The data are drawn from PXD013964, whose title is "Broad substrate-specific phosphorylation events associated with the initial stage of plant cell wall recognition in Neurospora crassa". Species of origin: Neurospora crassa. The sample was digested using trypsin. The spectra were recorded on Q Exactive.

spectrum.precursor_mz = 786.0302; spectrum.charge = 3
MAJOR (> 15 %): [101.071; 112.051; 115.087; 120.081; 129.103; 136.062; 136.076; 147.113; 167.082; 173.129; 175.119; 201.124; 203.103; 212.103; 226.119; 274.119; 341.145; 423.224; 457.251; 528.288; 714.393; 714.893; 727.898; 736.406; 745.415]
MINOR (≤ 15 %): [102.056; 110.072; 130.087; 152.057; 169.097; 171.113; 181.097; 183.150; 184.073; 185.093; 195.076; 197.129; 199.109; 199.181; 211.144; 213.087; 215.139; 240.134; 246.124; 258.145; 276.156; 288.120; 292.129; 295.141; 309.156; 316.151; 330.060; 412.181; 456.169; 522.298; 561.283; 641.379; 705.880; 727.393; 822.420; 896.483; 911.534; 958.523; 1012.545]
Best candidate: TVDPQDAPNT(+79.97)PQEFTIVFEK
P(correct): 0.80
Other contenders: TVDPQDAPNTPQEFT(+79.97)IVFEK (0.05)
The doubt is over which residue is modified.
Observed mass: 2355.069 Da
Fragment matches, assuming the first: 173.129 a2; 120.081 F immonium; 129.103 y1-H2O; 341.145 int(DPQ); 201.124 b2; 423.224 y3; 147.113 y1; 101.071 Q immonium; 130.087 y1-NH3; 102.056 E immonium; 412.181 int(PQDA); 258.145 y2-H2O; 316.151 b3; 1012.545 y8; 522.298 y4; 276.156 y2